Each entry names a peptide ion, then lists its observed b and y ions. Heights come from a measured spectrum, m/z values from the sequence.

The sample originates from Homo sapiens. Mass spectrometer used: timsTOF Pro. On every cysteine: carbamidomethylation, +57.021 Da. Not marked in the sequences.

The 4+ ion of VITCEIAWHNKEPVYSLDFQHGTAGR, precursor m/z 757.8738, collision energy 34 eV
299.656 [801] (y6^2)
314.207 [385] (b3)
404.225 [240] (y4)
437.220 [657] (y8^2)
461.247 [150] (y5)
474.238 [305] (b4)
494.733 [406] (y9^2)
551.275 [363] (y10^2)
594.791 [454] (y11^2)
598.306 [358] (y6)
603.281 [630] (b5)
612.795 [374] (b10^2)
676.323 [449] (y12^2)
676.843 [999] (b11^2)
726.364 [523] (y7)
741.364 [449] (b12^2)
774.384 [646] (y14^2)
787.402 [369] (b7)
838.905 [668] (y15^2)
873.433 [53] (y8)
902.952 [507] (y16^2)
920.956 [294] (b15^2)
959.974 [272] (y17^2)
964.472 [278] (b16^2)
973.481 [539] (b8)
988.460 [337] (y9)
1028.503 [379] (y18^2)
1078.528 [283] (b18^2)
1101.544 [198] (y10)
1121.543 [353] (y19^2)
1188.576 [272] (y11)
1213.604 [48] (y21^2)
1351.639 [283] (y12)
1352.678 [289] (b11)
1676.803 [166] (y15)

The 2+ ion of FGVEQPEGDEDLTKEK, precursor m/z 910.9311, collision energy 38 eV
304.166 [559] (b3)
433.208 [320] (b4)
505.298 [999] (y4)
561.267 [716] (b5)
618.382 [432] (y5)
733.409 [268] (y6)
787.362 [179] (b7)
862.452 [373] (y7)
959.411 [194] (b9)
1260.595 [403] (y11)
1388.654 [425] (y12)

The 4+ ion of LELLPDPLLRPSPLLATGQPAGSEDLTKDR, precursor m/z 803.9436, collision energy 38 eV
243.134 [578] (b2)
356.218 [999] (b3)
519.289 [495] (y4)
594.796 [867] (y11^2)
632.373 [669] (y5)
721.424 [660] (b13^2)
747.400 [438] (y6)
1020.496 [281] (y9)
1188.585 [719] (y11)
1344.789 [256] (b12)

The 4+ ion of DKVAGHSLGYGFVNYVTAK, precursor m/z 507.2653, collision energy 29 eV
291.168 [609] (y5^2)
319.198 [372] (y3)
343.198 [367] (b3)
348.177 [751] (b7^2)
414.235 [567] (b4)
418.266 [999] (y4)
433.230 [692] (b9^2)
471.256 [307] (b5)
471.258 [561] (y8^2)
514.762 [443] (b10^2)
543.272 [426] (b11^2)
581.329 [396] (y5)
608.315 [467] (b6)
616.807 [331] (b12^2)
695.347 [230] (b7)
695.372 [963] (y6)
723.362 [887] (b14^2)
778.399 [254] (y14^2)
794.441 [201] (y7)
808.431 [390] (b8)
842.428 [414] (y16^2)
865.453 [290] (b9)
1028.516 [213] (b10)
1085.537 [367] (b11)
1232.606 [396] (b12)

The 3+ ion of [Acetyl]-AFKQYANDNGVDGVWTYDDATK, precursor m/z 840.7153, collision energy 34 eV
389.218 [274] (b3)
433.214 [539] (b7^2)
434.225 [289] (y4)
490.727 [632] (b8^2)
500.225 [999] (y8^2)
517.277 [240] (b4)
547.749 [343] (b9^2)
549.251 [504] (y5)
576.259 [416] (b10^2)
680.340 [632] (b5)
683.307 [367] (b12^2)
711.818 [353] (b13^2)
712.315 [387] (y6)
751.377 [455] (b6)
761.352 [304] (b14^2)
813.362 [490] (y7)
854.392 [338] (b15^2)
865.420 [269] (b7)
885.384 [318] (y16^2)
920.903 [309] (y17^2)
980.447 [108] (b8)
999.442 [607] (y8)
1002.435 [392] (y18^2)
1066.464 [500] (y19^2)
1094.490 [142] (b9)
1098.510 [211] (y9)
1151.512 [504] (b10)
1155.532 [426] (y10)
1204.046 [255] (y21^2)
1250.580 [245] (b11)
1270.559 [328] (y11)
1422.628 [191] (b13)

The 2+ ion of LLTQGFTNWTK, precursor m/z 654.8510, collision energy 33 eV
227.175 [347] (b2)
248.160 [429] (y2)
328.223 [339] (b3)
434.240 [285] (y3)
513.303 [161] (b5)
548.283 [467] (y4)
649.330 [677] (y5)
660.372 [235] (b6)
796.399 [293] (y6)
853.420 [999] (y7)
981.479 [458] (y8)
1061.542 [190] (b9)
1082.526 [310] (y9)
1195.611 [182] (y10)

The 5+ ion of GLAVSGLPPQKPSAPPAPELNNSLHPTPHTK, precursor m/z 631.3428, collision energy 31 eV
242.150 [363] (b3)
248.160 [505] (y2)
340.690 [346] (y6^2)
341.218 [403] (b4)
409.219 [426] (y7^2)
428.250 [114] (b5)
482.272 [131] (y4)
485.272 [329] (b6)
566.299 [255] (y10^2)
583.320 [539] (y5)
598.356 [534] (b7)
623.320 [505] (y11^2)
680.373 [999] (y6)
695.409 [278] (b8)
744.384 [465] (y13^2)
784.943 [454] (b17^2)
792.910 [511] (y14^2)
817.432 [369] (y7)
828.429 [607] (y15^2)
833.470 [358] (b18^2)
876.955 [420] (y16^2)
925.481 [500] (y17^2)
930.516 [210] (y8)
1004.516 [340] (y19^2)
1017.548 [51] (y9)
1131.591 [352] (y10)
1245.633 [295] (y11)

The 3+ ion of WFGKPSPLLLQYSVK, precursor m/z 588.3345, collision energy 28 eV
333.213 [289] (y3)
334.155 [573] (b2)
369.213 [464] (y6^2)
400.708 [156] (b7^2)
457.250 [810] (b8^2)
496.277 [341] (y4)
513.792 [478] (b9^2)
519.271 [360] (b4)
530.824 [478] (y9^2)
574.340 [417] (y10^2)
616.324 [232] (b5)
622.866 [402] (y11^2)
624.335 [999] (y5)
634.364 [350] (b11^2)
703.356 [204] (b6)
715.424 [341] (y13^2)
737.419 [455] (y6)
788.958 [388] (y14^2)
800.409 [436] (b7)
850.503 [204] (y7)
913.493 [289] (b8)
963.587 [317] (y8)
1026.577 [459] (b9)
1060.640 [104] (y9)
1139.661 [109] (b10)
1147.672 [118] (y10)
1244.725 [251] (y11)

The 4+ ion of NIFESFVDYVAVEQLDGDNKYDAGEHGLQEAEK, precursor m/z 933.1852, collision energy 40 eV
228.134 [530] (b2)
276.155 [469] (y2)
375.203 [928] (b3)
476.235 [999] (y4)
504.245 [693] (b4)
584.783 [704] (y11^2)
591.277 [642] (b5)
604.294 [632] (y5)
738.346 [346] (b6)
774.399 [581] (y7)
787.876 [846] (y14^2)
837.414 [622] (b7)
844.897 [815] (y15^2)
911.458 [408] (y8)
930.922 [408] (y17^2)
988.435 [887] (y18^2)
1044.977 [754] (y19^2)
1097.522 [540] (y10)
1109.006 [734] (y20^2)
1168.559 [744] (y11)
1173.528 [520] (y21^2)
1214.573 [510] (b10)
1223.062 [714] (y22^2)
1258.580 [877] (y23^2)
1308.115 [683] (y24^2)
1384.678 [642] (b12)
1447.160 [214] (y26^2)
1613.744 [611] (y29^2)